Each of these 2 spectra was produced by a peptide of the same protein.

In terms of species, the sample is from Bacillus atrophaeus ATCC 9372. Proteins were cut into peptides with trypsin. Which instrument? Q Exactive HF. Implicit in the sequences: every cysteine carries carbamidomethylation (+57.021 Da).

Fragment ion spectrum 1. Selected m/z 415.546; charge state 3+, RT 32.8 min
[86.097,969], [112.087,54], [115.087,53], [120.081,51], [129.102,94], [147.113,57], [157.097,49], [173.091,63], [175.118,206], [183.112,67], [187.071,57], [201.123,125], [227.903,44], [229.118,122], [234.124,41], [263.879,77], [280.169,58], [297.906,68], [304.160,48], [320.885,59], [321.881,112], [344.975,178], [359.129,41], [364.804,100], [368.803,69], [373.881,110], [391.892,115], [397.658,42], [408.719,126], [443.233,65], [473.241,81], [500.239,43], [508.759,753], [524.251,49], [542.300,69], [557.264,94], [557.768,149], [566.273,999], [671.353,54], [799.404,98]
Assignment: IDAEQEVRER
Confidence in the match: 0.99
Annotated peaks: y1 = 175.12, y2 = 304.16, y4²⁺ = 280.17, y6²⁺ = 408.72, y7²⁺ = 473.24, y8²⁺ = 508.76, y9²⁺ = 566.27, b2 = 229.12, y3-NH3 = 443.23, y4-NH3 = 542.30, y5-NH3 = 671.35, y6-NH3 = 799.40, a2 = 201.12, internal DA = 187.07, immonium L/I = 86.10, immonium R-NH3 = 112.09

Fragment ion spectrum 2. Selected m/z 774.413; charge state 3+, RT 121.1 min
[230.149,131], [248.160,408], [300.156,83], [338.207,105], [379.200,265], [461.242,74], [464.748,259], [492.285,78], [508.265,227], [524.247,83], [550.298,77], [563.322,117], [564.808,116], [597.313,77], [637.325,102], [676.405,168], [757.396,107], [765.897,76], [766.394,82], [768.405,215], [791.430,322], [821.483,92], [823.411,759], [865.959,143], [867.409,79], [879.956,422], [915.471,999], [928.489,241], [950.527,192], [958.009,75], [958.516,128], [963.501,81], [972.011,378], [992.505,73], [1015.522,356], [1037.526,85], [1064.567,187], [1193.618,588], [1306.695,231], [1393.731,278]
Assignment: [Gln->pyro-Glu]-QIILDRVENELSHDIAIMTK
Confidence in the match: 0.99
Annotated peaks: y2 = 248.16, y3 = 379.20, y4 = 492.29, y5 = 563.32, y6 = 676.41, y7 = 791.43, y8 = 928.49, y8²⁺ = 464.75, y9 = 1015.52, y9²⁺ = 508.27, y10²⁺ = 564.81, y17²⁺ = 992.51, b3 = 338.21, b7 = 821.48, b8 = 950.53, b9 = 1064.57, b10 = 1193.62, b10²⁺ = 597.31, b11 = 1306.70, b12 = 1393.73, b13²⁺ = 765.90, b14²⁺ = 823.41, b15²⁺ = 879.96, b16²⁺ = 915.47, b17²⁺ = 972.01, b18²⁺ = 1037.53, y2-H2O = 230.15, b17-NH3²⁺ = 963.50, prec-H2O³⁺ = 768.41, internal DIA = 300.16, b13²⁺ 13C = 766.39

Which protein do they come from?
Ribonuclease Y (rny, A0ABN3Z8I5).

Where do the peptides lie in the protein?
IDAEQEVRER (71-80), QIILDRVENELSHDIAIMTK (157-176).

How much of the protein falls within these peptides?
Out of 520 residues, 30; that is 6%.